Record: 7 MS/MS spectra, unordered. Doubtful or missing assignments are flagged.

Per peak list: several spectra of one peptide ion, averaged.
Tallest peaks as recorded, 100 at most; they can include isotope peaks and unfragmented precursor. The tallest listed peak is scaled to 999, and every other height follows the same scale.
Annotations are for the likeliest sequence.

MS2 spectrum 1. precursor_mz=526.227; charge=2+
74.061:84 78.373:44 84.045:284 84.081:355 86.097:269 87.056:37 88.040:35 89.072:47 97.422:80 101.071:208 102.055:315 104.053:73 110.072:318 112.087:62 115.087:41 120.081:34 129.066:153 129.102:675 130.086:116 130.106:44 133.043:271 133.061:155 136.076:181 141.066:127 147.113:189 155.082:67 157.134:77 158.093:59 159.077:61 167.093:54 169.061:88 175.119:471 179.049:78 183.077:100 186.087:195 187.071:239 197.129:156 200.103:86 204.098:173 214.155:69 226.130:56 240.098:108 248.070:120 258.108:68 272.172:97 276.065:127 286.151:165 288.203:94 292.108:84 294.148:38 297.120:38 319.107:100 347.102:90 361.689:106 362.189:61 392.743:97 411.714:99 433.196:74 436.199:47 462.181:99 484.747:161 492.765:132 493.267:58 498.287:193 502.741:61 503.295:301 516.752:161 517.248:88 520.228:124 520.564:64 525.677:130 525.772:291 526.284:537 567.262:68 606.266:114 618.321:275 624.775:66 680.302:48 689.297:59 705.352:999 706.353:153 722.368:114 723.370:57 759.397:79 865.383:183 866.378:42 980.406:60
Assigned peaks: 175.119 = y1 +R; 288.203 = y2 +L; 503.295 = y4 +SQ; 618.321 = y5 +D; 705.352 = y6 +S; 865.383 = y7 +C(cam); 433.196 = y7++; 980.406 = y8 +N(deam); 187.071 = b2 +AN(deam); 347.102 = b3 +C(cam); 158.093 = y1-NH3; 169.061 = b2-H2O; 159.077 = a2; 319.107 = a3; 84.045 = Q-NH3 immonium; 86.097 = L/I immonium; 88.040 = D immonium; 101.071 = Q immonium; 112.087 = R-NH3 immonium; 133.043 = C(cam) immonium; 706.353 = y6 isotope; 866.378 = y7 isotope
Top candidate: AN(deam)C(cam)SDSQLR
Reliability: almost certain, 99%
Runners-up: none in contention
Cleavages seen: 7 of 8

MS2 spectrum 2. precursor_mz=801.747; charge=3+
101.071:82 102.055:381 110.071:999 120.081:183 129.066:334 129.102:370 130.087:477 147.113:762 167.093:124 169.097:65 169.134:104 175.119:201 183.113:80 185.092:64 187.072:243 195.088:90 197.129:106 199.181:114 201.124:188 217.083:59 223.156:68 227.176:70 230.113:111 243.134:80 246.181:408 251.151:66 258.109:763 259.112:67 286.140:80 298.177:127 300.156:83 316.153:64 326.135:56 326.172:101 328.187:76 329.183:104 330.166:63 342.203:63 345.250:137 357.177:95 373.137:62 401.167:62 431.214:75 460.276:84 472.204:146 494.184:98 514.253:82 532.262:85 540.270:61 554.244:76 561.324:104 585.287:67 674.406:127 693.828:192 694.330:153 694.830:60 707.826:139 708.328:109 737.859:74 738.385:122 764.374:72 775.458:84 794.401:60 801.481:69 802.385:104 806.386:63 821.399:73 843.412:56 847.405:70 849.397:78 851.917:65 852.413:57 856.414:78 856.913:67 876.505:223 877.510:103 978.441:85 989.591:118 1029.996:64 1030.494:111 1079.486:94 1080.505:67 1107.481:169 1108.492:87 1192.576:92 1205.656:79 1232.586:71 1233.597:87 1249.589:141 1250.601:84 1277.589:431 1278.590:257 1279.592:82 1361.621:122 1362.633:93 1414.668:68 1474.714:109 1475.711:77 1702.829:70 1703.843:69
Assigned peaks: 147.113 = y1 +K; 246.181 = y2 +V; 345.250 = y3 +V; 460.276 = y4 +D; 561.324 = y5 +T; 674.406 = y6 +L; 775.458 = y7 +T; 876.505 = y8 +T; 989.591 = y9 +L; 129.066 = b2 +AG; 258.109 = b3 +E; 357.177 = b4 +V; 472.204 = b5 +D; 585.287 = b6 +L; 849.397 = b8 +LE(na); 978.441 = b9 +E; 1107.481 = b10 +E; 1277.589 = b12 +LG; 707.826 = b13++ +H; 764.374 = b14++ +L; 1029.996 = b19++; 129.102 = y1-H2O; 130.087 = y1-NH3; 856.414 = b16-H2O++; 101.071 = a2; 230.113 = a3; 329.183 = a4; 821.399 = a8; 1079.486 = a10; 1249.589 = a12; 167.093 = GH-CO internal; 187.072 = GE internal; 195.088 = GH internal; 199.181 = LL-CO internal; 217.083 = TD internal; 223.156 = HL-CO internal; 227.176 = LL internal; 243.134 = EL internal; 251.151 = HL internal; 286.140 = GEV internal; 300.156 = ELG internal; 316.153 = TDV internal; 328.187 = VDL internal; 330.166 = LTD internal; 342.203 = DLL internal; 401.167 = GEVD internal; 431.214 = TLTD internal; 102.055 = E immonium; 110.071 = H immonium; 259.112 = b3 isotope; 708.328 = b13++ isotope; 856.913 = b16-H2O++ isotope; 877.510 = y8 isotope; 1030.494 = b19++ isotope; 1080.505 = a10 isotope; 1108.492 = b10 isotope; 1250.601 = a12 isotope; 1278.590 = b12 isotope; 1279.592 = b12 2nd isotope
Top candidate: AGEVDLLEEELGHLTTLTDVVK plus a sodium ion in place of a proton (+21.982 Da), site not determined
Reliability: almost certain, 99%
Runners-up: none in contention

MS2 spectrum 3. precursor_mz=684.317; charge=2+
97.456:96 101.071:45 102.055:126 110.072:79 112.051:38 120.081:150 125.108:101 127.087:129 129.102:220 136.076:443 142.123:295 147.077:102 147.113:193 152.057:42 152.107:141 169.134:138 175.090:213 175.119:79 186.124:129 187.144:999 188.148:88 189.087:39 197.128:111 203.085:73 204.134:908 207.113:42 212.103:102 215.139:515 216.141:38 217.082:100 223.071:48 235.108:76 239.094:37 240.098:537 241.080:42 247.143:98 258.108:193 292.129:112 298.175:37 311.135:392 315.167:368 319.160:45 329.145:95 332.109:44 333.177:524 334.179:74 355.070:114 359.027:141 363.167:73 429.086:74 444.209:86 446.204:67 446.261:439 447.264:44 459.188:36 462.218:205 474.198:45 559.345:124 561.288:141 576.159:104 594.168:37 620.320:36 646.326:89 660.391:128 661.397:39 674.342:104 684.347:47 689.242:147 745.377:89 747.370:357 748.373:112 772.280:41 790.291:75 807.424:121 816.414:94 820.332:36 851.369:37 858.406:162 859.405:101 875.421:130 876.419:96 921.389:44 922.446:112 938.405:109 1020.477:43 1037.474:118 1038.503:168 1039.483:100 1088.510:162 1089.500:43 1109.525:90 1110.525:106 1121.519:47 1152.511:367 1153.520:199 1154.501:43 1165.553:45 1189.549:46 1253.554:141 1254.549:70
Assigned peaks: 147.113 = y1 +K; 204.134 = y2 +G; 319.160 = y3 +D; 674.342 = y7; 745.377 = y8 +A; 816.414 = y9 +A; 1165.553 = y12 +SDF; 203.085 = b2 +AM; 129.102 = y1-H2O; 186.124 = y2-H2O; 175.090 = a2; 120.081 = F immonium
Top candidate: AMSDFAAGANIDGK
Reliability: highly likely, 90%
Runners-up: none in contention
Cleavages seen: 7 of 13

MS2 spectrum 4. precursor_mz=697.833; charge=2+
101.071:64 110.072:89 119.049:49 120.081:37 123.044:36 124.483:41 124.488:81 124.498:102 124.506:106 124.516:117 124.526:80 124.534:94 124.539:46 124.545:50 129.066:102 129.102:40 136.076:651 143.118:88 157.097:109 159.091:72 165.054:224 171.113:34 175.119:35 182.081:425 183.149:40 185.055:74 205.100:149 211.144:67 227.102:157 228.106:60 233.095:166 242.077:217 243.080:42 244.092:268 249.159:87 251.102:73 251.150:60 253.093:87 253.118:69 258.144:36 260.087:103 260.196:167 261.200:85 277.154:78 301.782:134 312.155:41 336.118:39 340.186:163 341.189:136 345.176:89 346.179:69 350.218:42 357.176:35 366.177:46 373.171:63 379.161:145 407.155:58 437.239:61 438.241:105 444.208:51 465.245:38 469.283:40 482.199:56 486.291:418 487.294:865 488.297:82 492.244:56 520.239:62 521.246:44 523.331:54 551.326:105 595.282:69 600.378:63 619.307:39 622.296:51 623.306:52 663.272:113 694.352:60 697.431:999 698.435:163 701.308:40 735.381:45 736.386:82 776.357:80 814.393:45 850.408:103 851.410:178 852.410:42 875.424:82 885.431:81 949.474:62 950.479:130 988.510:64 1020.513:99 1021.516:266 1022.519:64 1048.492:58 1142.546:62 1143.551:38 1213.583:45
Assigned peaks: 182.081 = y1 +Y; 253.118 = y2 +A; 663.272 = y6; 776.357 = y7 +L; 875.424 = y8 +V; 988.510 = y9 +L; 129.066 = b2 +AG; 244.092 = b3 +D; 407.155 = b4 +Y; 520.239 = b5 +L; 619.307 = b6 +V; 1142.546 = b11; 1213.583 = b12 +A; 101.071 = a2; 379.161 = a4; 492.244 = a5; 336.118 = GDY internal; 350.218 = VLH internal; 366.177 = LHD internal; 465.245 = VLHD internal; 110.072 = H immonium; 136.076 = Y immonium; 521.246 = b5 isotope; 1143.551 = b11 isotope
Top candidate: AGDYLVLHDTGAY
Reliability: almost certain, 99%
Runners-up: none in contention
Cleavages seen: 8 of 12

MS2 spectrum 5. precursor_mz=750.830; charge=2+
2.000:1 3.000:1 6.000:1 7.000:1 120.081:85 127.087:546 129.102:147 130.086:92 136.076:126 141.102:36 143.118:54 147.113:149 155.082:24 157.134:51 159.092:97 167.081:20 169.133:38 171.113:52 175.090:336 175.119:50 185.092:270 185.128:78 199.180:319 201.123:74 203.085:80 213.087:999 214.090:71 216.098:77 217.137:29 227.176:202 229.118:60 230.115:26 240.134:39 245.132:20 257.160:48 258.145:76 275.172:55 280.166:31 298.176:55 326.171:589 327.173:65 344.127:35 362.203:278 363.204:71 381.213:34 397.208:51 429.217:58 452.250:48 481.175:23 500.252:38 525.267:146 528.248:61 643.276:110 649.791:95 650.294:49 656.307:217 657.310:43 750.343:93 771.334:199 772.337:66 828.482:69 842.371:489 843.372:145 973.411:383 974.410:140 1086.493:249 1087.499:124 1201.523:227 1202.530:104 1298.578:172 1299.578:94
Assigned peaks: 147.113 = y1 +K; 275.172 = y2 +Q; 362.203 = y3 +S; 525.267 = y4 +Y; 656.307 = y5 +M; 771.334 = y6 +D; 842.371 = y7 +A; 973.411 = y8 +M; 1086.493 = y9 +L; 1201.523 = y10 +D; 1298.578 = y11 +P; 649.791 = y11++; 203.085 = b2 +AM; 528.248 = b5 +PDL; 129.102 = y1-H2O; 130.086 = y1-NH3; 257.160 = y2-H2O; 258.145 = y2-NH3; 175.090 = a2; 500.252 = a5; 185.092 = PD-CO internal; 201.123 = DL-CO internal; 213.087 = PD internal; 216.098 = SQ internal; 217.137 = LM-CO internal; 229.118 = DL internal; 245.132 = LM internal; 326.171 = PDL internal; 344.127 = MPD internal; 481.175 = ADMY internal; 643.276 = PDLMAD internal; 136.076 = Y immonium; 214.090 = PD internal isotope; 327.173 = PDL internal isotope; 363.204 = y3 isotope; 650.294 = y11++ isotope; 657.310 = y5 isotope; 772.337 = y6 isotope; 843.372 = y7 isotope; 974.410 = y8 isotope; 1087.499 = y9 isotope; 1202.530 = y10 isotope; 1299.578 = y11 isotope
Top candidate: AMPDLMADMYSQK
Reliability: almost certain, 99%
Runners-up: none in contention
Cleavages seen: 11 of 12

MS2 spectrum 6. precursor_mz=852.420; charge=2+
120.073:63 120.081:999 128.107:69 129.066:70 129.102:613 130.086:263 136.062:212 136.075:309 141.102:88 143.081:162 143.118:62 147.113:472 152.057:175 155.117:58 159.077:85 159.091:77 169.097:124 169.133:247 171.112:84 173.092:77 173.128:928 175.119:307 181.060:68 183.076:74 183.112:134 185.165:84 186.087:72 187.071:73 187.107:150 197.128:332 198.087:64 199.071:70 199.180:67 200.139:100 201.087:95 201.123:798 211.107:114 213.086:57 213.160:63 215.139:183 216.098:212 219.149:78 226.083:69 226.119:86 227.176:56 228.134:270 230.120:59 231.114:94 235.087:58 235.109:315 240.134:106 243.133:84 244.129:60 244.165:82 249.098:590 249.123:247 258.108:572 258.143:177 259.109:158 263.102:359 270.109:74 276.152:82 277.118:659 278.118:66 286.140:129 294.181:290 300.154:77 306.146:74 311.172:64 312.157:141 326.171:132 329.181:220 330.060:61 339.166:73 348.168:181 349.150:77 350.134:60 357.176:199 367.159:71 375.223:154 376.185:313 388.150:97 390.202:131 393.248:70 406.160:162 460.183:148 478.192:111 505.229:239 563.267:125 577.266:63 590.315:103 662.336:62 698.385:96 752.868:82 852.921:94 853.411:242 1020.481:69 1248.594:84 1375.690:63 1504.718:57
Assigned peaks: 147.113 = y1 +K; 276.152 = y2 +E; 563.267 = y5 +AES; 662.336 = y6 +V; 1020.481 = y9 +TEQ; 1248.594 = y11 +EV; 143.081 = b2 +AA; 258.108 = b3 +D; 357.176 = b4 +V; 129.102 = y1-H2O; 130.086 = y1-NH3; 258.143 = y2-H2O; 339.166 = b4-H2O; 329.181 = a4; 259.109 = b3 isotope
Top candidate: AADVVEVTEQVAESEK
Reliability: highly likely, 90%
Runners-up: none in contention
Cleavages seen: 9 of 15

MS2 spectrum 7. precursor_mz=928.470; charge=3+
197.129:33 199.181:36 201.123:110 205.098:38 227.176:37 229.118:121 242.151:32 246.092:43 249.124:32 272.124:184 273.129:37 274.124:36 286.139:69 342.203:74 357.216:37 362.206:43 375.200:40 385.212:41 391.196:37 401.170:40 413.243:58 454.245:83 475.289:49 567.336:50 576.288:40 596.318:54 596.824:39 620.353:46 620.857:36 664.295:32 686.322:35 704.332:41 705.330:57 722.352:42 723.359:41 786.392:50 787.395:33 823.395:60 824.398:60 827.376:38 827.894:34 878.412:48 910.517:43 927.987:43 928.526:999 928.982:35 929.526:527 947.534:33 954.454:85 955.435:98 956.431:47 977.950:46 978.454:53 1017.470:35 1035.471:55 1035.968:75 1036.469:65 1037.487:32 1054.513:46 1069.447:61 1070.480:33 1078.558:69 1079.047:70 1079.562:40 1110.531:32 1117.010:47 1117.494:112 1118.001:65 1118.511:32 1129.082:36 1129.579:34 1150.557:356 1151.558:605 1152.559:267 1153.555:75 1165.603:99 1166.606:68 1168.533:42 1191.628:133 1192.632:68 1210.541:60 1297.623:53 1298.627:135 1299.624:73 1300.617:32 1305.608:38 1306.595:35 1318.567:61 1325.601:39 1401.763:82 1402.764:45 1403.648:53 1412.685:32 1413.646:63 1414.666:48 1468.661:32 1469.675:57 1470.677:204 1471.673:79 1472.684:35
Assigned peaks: 1191.628 = y10; 596.318 = y10++; 1401.763 = y12 +PI; 1017.470 = b10; 596.824 = y10++ isotope; 1192.632 = y10 isotope; 1402.764 = y12 isotope
Top candidate: AAM(ox)LQTGEAQFAFPIPYEQATLLEK
Reliability: about even, 60%
Runners-up: none in contention

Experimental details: Sample origin: Escherichia coli. Fragmented by HCD.